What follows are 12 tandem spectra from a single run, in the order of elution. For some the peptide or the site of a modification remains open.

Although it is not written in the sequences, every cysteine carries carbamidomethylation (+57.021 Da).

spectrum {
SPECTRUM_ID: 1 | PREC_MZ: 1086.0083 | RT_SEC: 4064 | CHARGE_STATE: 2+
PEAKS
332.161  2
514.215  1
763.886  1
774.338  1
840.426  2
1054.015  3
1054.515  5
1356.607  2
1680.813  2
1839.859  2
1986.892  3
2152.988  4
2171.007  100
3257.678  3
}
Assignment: AIM[Oxidation]CPGQLQLDHGEFWPR 60% or something unlisted 40%
Explained peaks: b3+ (332.16); b7+ (774.34); y14++ (840.43); precursor-CH4SO++ (1054.02); precursor-CH4SO++ 13C (1054.52); y15+ (1839.86); y16+ (1986.89); precursor+ (2171.01)

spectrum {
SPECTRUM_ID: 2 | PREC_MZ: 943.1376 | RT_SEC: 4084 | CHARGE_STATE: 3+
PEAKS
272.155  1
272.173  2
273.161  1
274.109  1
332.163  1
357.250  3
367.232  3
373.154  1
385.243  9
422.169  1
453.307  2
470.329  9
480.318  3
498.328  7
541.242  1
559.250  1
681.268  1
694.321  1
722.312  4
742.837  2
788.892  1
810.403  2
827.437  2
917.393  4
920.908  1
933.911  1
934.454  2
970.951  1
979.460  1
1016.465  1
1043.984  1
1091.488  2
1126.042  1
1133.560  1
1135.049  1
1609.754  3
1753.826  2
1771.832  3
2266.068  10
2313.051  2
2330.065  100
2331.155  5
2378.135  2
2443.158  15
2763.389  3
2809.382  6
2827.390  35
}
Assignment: IGTLLPM[Oxidation]QSVYPGITSHVHVQMCDK 90%
Explained peaks: a4+ (357.25); b4-H2O+ (367.23); internal PM[Oxidation]Q (373.15); b4+ (385.24); y3+ (422.17); a5+ (470.33); b5-H2O+ (480.32); b5+ (498.33); internal PM[Oxidation]QSV (559.25); y5+ (681.27); internal PM[Oxidation]QSVY (722.31); y7+ (917.39); y17-NH3++ (970.95); y17++ (979.46); y8+ (1016.47); y15+ (1771.83); y20-CH4SO+ (2266.07); y20-NH3+ (2313.05); y20+ (2330.07); y21+ (2443.16); precursor+ (2827.39)

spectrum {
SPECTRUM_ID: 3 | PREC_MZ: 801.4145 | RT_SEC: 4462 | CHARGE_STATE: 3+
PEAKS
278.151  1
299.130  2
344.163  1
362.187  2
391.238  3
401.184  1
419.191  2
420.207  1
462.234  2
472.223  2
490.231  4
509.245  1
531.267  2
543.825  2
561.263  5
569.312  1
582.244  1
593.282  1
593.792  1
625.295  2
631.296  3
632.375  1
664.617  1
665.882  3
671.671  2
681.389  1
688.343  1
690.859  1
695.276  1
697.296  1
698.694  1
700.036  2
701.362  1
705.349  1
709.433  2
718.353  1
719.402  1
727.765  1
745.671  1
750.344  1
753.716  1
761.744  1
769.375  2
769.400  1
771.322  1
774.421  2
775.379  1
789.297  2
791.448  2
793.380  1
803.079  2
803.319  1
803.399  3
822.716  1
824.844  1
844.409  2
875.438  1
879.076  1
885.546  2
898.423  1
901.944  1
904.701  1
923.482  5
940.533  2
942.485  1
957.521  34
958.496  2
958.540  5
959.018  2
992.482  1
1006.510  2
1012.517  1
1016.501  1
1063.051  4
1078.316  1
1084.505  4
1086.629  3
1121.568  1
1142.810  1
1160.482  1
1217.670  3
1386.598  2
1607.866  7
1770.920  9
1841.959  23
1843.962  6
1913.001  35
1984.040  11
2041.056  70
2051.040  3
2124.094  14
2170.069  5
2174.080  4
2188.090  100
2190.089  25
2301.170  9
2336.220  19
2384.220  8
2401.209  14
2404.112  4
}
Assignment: TLM[Oxidation]GAAAYNYIMKPAASGALIMK 99%
Explained peaks: y2+ (278.15); b3-H2O+ (344.16); y3+ (391.24); b4-H2O+ (401.18); b4+ (419.19); a5+ (462.23); b5-H2O+ (472.22); b5+ (490.23); y11++ (543.83); b6+ (561.26); y6+ (632.38); y13++ (665.88); y7+ (719.40); y10-H2O+ (940.53); y10+ (958.54); b20++ (1006.51); y20-NH3++ (1012.52); b21++ (1063.05); y11+ (1086.63); y12+ (1217.67); y15+ (1607.87); y16+ (1770.92); y17+ (1841.96); y18+ (1913.00); y19+ (1984.04); y20+ (2041.06); y21-CH4SO+ (2124.09); y21-H2O+ (2170.07); y21+ (2188.09); y22+ (2301.17)

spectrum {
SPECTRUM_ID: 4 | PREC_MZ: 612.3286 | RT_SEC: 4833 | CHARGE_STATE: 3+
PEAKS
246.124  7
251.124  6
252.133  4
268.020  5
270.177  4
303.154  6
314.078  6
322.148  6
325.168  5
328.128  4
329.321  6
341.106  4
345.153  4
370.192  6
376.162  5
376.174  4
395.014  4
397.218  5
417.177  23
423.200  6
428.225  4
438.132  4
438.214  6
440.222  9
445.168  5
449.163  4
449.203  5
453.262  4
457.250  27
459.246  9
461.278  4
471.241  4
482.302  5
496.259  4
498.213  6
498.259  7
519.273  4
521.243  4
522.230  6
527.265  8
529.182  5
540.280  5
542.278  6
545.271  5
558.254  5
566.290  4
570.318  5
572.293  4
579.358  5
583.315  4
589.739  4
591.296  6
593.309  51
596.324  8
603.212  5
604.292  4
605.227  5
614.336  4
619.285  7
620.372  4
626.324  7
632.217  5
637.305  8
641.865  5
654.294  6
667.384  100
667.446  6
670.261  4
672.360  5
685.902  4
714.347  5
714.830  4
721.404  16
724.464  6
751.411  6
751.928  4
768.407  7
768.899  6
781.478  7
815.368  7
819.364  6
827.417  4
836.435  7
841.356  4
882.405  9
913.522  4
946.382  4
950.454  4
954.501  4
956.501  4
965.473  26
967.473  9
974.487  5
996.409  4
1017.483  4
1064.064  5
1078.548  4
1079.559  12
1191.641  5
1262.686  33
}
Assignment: VSISWALLEDKPMFAK 99%
Explained peaks: internal SWA (345.15); internal LLED (471.24); y4+ (496.26); y5+ (593.31); y10++ (596.32); b6-H2O+ (626.32); y6+ (721.40); y13++ (768.41); y7+ (836.44); y8+ (965.47); y9+ (1078.55); y10+ (1191.64); y11+ (1262.69)

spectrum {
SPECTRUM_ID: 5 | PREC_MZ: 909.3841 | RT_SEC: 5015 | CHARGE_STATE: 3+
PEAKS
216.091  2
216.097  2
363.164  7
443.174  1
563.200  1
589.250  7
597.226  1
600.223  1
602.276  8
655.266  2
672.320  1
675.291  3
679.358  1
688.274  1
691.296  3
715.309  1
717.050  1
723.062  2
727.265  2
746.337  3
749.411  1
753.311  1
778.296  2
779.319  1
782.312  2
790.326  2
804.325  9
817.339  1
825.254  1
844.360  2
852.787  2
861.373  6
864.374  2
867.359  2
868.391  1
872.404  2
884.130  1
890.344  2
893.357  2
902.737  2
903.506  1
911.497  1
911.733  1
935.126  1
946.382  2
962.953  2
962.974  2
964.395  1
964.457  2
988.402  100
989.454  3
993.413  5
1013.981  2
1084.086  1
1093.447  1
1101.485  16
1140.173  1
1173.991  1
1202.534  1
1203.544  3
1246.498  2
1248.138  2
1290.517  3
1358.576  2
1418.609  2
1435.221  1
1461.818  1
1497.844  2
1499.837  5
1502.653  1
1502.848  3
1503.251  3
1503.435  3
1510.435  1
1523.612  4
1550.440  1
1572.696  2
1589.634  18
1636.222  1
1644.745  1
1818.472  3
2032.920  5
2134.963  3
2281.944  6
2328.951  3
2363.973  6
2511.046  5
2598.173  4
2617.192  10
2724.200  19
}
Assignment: SQFPESWMWEDTTLPECPDQDK 90%
Explained peaks: b2+ (216.10); b3+ (363.16); y5+ (602.28); internal PECPDQ (727.27); b7-H2O+ (844.36); y8+ (988.40); b8+ (993.41); y9+ (1101.49); y10+ (1202.53); b10-H2O+ (1290.52); y12+ (1418.61); y19+ (2363.97); y20+ (2511.05)

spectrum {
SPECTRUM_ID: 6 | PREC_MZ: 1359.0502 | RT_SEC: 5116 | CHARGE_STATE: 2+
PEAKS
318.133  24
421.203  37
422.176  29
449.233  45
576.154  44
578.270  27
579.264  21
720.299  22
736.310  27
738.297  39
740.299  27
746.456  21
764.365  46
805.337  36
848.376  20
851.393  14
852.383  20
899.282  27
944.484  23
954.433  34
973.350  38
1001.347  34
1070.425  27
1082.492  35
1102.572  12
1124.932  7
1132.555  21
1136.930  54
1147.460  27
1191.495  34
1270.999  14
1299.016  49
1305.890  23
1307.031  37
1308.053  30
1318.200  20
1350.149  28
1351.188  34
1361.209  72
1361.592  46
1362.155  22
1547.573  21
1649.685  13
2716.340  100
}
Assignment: TGFDDISCSSM[Oxidation]DNTAFTLCEIETS 90%
Explained peaks: y3-H2O+ (318.13); y4+ (449.23); y5+ (578.27); y6-H2O+ (720.30); b7+ (736.31); y6+ (738.30); y7+ (851.39); b10+ (1070.43); b14+ (1547.57)

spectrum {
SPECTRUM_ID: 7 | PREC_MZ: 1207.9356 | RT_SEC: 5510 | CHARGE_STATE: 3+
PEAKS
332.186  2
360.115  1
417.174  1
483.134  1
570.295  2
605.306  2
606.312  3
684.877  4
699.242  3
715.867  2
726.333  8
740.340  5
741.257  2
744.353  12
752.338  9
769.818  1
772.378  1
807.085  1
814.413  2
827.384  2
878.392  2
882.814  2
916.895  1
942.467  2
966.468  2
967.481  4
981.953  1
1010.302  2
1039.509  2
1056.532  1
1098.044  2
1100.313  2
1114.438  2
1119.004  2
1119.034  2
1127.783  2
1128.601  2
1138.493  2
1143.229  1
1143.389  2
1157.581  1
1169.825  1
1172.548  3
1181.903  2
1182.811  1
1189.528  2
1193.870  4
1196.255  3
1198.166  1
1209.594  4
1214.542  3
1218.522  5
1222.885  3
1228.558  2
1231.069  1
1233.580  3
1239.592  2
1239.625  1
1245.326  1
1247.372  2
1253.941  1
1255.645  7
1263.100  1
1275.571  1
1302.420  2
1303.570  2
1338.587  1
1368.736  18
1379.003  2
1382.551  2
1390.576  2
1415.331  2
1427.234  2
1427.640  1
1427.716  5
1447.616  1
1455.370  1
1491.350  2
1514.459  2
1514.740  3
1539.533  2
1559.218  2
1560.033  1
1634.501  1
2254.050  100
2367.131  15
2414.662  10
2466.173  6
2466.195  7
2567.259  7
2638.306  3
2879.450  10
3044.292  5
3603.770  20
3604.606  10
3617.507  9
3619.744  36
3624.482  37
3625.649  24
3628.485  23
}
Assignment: LDVGSNSAPTLTVLPPSSEELSSTTTATLM[Oxidation]CLANK 90%
Explained peaks: y5+ (605.31); b8-H2O+ (726.33); b8+ (744.35); y6+ (752.34); y15++ (814.41); b10+ (942.47); y8+ (966.47); y21-NH3++ (1119.03); y11+ (1239.59); b13+ (1255.65); b14+ (1368.74); y14+ (1514.74); y21+ (2254.05); y22+ (2367.13); y23+ (2466.20); y24+ (2567.26); b27-H2O+ (2638.31)

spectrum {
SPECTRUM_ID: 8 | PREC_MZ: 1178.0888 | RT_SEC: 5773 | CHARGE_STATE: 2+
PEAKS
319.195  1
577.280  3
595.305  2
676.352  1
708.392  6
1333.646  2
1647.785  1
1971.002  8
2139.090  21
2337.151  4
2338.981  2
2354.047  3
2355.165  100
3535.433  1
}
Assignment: SEPAPLISVEEVNQWVEEATK 90%
Explained peaks: y3+ (319.20); y5+ (577.28); b6+ (595.31); y6+ (676.35); b7+ (708.39); y14+ (1647.79); y17+ (1971.00); y19+ (2139.09); precursor+ (2355.17)

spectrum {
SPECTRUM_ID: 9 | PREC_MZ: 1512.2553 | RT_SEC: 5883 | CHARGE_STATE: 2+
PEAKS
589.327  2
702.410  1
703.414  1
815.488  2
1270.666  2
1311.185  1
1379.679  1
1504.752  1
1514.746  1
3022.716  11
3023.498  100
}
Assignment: IGLSELFDSANLCGLYPDNELLLTEAR 60% or something unlisted 40%
Explained peaks: y5+ (589.33); y6+ (702.41); y7+ (815.49); y11+ (1270.67); precursor+ (3023.50)

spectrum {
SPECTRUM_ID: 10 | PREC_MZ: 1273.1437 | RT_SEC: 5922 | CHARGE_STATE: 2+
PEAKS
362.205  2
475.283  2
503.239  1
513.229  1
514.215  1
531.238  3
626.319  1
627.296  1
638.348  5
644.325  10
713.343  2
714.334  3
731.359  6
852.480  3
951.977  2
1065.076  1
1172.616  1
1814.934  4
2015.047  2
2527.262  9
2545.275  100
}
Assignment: DSNTLLSPM[Oxidation]NTFGSLVTLYLGASK 90%
Explained peaks: y4+ (362.21); y5+ (475.28); b5-H2O+ (513.23); b5-NH3+ (514.22); b5+ (531.24); b6-H2O+ (626.32); b6-NH3+ (627.30); y6+ (638.35); b6+ (644.33); b7-H2O+ (713.34); b7-NH3+ (714.33); b7+ (731.36); y8+ (852.48); y17+ (1814.93); y19+ (2015.05); precursor+ (2545.28)

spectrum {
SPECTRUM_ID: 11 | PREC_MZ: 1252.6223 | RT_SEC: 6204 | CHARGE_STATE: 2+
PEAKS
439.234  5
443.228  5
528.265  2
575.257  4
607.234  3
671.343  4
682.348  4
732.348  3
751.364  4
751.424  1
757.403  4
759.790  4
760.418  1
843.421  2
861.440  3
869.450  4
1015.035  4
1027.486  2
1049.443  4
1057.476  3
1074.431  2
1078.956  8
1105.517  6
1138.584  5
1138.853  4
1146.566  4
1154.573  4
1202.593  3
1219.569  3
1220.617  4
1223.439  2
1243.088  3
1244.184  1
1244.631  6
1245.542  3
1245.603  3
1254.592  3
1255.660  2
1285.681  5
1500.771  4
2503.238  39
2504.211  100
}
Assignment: LSM[Oxidation]IEVATDGSVFGVNSVGSVYTR 60% or something unlisted 40%
Explained peaks: y3+ (439.23); b4-H2O+ (443.23); b6-H2O+ (671.34); y6+ (682.35); b8-H2O+ (843.42); b8+ (861.44); y11+ (1138.58); b12+ (1219.57); precursor-CH4SO++ (1220.62)

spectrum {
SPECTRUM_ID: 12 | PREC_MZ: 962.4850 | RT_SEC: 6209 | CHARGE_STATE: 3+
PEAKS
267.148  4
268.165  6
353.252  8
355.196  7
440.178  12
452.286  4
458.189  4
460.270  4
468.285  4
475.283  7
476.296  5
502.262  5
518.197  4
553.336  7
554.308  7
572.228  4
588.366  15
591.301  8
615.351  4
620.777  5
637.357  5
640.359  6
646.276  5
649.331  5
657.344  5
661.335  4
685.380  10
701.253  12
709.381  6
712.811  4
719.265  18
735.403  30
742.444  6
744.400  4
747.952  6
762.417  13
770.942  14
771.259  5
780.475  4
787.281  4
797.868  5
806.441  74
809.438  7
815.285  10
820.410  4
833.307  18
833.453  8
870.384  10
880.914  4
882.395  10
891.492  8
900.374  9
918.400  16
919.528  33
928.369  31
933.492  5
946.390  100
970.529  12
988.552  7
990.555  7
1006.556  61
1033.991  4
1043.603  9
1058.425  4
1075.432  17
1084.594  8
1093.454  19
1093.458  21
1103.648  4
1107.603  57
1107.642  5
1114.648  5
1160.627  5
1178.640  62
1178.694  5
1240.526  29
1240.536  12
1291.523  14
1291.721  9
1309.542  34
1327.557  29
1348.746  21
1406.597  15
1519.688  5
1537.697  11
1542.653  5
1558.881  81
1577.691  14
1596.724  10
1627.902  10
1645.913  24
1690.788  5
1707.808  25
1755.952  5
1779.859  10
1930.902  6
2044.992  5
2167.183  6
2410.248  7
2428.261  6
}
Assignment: GGCGPLGQTFTHNPLQLSTPSITATTTK 50% or GGCGPLGQTFTHNPLQLTSPSITATTTK 10% or something unlisted 40%
Two adjacent residues could be the other way round.
Explained peaks (top candidate): y9++ (460.27); y10-NH3++ (502.26); y11++ (554.31); b14++ (712.81); y15-H2O++ (770.94); b17-H2O++ (880.91); y9+ (919.53); y11+ (1107.60); y13+ (1348.75); b15-H2O+ (1519.69); b15+ (1537.70); y15+ (1558.88)

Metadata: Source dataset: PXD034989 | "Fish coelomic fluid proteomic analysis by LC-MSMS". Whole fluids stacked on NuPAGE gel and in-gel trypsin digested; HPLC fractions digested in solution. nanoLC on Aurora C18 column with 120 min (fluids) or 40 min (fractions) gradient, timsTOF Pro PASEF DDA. Protease: trypsin. Instrument: timsTOF Pro.